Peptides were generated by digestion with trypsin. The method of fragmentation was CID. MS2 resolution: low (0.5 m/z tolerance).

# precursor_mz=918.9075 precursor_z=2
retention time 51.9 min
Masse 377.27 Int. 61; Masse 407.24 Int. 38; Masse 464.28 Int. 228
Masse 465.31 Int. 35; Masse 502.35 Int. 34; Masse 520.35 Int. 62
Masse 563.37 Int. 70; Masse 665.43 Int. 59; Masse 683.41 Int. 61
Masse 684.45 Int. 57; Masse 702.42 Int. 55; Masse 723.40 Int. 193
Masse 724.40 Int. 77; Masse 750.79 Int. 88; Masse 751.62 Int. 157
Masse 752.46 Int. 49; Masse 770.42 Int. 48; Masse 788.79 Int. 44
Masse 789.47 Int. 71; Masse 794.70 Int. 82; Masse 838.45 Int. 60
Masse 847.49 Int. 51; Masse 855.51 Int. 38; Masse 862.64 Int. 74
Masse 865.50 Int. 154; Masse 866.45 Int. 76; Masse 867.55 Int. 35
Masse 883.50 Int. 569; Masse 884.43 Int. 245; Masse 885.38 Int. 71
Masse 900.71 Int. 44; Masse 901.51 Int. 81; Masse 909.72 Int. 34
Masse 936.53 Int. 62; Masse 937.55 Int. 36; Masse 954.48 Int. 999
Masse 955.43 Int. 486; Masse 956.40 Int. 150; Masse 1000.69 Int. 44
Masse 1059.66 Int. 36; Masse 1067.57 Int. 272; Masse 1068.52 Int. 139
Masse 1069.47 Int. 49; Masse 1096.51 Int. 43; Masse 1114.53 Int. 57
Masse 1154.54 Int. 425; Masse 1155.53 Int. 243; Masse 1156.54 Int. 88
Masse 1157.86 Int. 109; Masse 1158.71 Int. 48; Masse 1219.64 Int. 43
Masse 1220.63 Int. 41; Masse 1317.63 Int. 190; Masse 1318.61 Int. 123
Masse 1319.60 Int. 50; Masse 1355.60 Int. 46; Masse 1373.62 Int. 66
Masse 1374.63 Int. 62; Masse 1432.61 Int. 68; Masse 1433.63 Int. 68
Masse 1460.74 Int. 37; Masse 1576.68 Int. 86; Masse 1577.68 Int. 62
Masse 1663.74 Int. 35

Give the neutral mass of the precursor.
Neutral mass: 1835.800 Da; formula: (m/z − 1.00728) × 2.

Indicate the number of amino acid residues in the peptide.
Its length is 16 residues.

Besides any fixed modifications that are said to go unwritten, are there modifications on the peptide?
Affirmative: carbamidomethylation on C10 and carbamidomethylation on C11.

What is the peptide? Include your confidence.
- LFGSDYSIAC(+57.02)C(+57.02)VSAMR (confidence 0.99)

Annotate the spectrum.
464.28 y4; 465.31 y4 M+1; 502.35 b5-H2O; 520.35 b5; 563.37 y5; 665.43 b6-H2O; 683.41 b6; 723.40 y6; 724.40 y6 M+1; 751.62 y13-H2O++; 770.42 b7; 788.79 y14++; 855.51 a8; 862.64 y15++; 865.50 b8-H2O; 883.50 b8 or y7; 954.48 y8; 955.43 y8 M+1; 1067.57 y9; 1068.52 y9 M+1; 1096.51 b10-H2O; 1114.53 b10; 1154.54 y10; 1155.53 y10 M+1; 1317.63 y11; 1318.61 y11 M+1; 1355.60 b12-H2O; 1373.62 b12; 1374.63 b12 M+1; 1432.61 y12; 1433.63 y12 M+1; 1460.74 b13; 1576.68 y14; 1577.68 y14 M+1

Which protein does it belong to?
formate C-acetyltransferase (pfl, Q1RS83), residues 504 to 519; number of other genes with the same peptide: 1.

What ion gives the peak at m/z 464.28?
Assignment for m/z 464.28: y4, i.e. the last 4 residues (SAMR), charge 1+.